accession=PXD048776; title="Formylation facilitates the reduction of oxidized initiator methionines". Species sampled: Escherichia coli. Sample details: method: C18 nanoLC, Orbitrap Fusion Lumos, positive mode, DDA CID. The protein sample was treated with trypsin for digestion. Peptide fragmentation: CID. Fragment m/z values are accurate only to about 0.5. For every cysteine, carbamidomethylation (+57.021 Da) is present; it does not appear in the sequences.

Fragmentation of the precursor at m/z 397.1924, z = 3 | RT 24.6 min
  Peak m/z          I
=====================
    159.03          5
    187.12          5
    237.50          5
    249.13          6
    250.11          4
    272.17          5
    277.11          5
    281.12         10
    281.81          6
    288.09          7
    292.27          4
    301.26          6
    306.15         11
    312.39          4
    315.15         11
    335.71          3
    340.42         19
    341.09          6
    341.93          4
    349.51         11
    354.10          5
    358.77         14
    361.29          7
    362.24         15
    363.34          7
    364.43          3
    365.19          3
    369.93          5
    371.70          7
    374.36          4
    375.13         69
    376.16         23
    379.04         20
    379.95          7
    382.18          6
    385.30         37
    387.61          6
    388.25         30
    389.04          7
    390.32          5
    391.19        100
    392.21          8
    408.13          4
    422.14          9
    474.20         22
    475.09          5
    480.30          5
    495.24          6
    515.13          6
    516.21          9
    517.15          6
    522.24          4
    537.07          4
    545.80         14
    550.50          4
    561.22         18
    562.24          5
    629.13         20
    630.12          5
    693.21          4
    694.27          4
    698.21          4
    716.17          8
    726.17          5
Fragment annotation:
281.12: y5^2+
288.09: y2
306.15: b6-18^2+
315.15: b6^2+
349.51: b7-18^2+
358.77: b7^2+
375.13: y3
376.16: y3 13C
391.19: prec-18^3+
408.13: b8^2+
474.20: y4
475.09: y4 13C
561.22: y5
562.24: y5 13C
629.13: b6
630.12: b6 13C
698.21: b7-18
716.17: b7
Sequence: TM(ox)HDGASVSLR (99%)
Elemental formula: C47H80N16O18S | Intensity explained: 50% | Cleavages seen: 4 of 10 | Taxon: Escherichia coli | Precursor neutral mass: 1188.555 Da | Order not fixed by the main ion series: T1-A6, L10-R11